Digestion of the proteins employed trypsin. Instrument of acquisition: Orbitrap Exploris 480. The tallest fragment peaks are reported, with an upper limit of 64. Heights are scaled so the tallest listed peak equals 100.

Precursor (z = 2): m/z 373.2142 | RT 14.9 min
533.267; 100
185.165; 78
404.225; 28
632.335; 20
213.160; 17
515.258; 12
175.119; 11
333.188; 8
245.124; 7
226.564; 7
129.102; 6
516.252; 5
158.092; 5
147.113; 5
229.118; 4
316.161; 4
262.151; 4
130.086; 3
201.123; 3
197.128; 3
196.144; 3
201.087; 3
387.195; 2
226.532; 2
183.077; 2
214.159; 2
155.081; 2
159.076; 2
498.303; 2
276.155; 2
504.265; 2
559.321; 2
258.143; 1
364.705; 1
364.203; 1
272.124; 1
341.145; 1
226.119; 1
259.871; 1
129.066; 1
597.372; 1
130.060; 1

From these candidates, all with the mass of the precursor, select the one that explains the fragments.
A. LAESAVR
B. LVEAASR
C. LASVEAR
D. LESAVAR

Answer: B (LVEAASR).

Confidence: near certain
Peak identities:
158.092: y1-NH3
159.076: internal AS
175.119: y1
183.077: internal EA-H2O
185.165: a2
201.087: internal EA
201.123: internal VE-CO
213.160: b2
229.118: internal VE
245.124: y2-NH3
262.151: y2
272.124: internal EAA
316.161: y3-NH3
333.188: y3
387.195: y4-NH3
404.225: y4
515.258: y5-H2O
533.267: y5
632.335: y6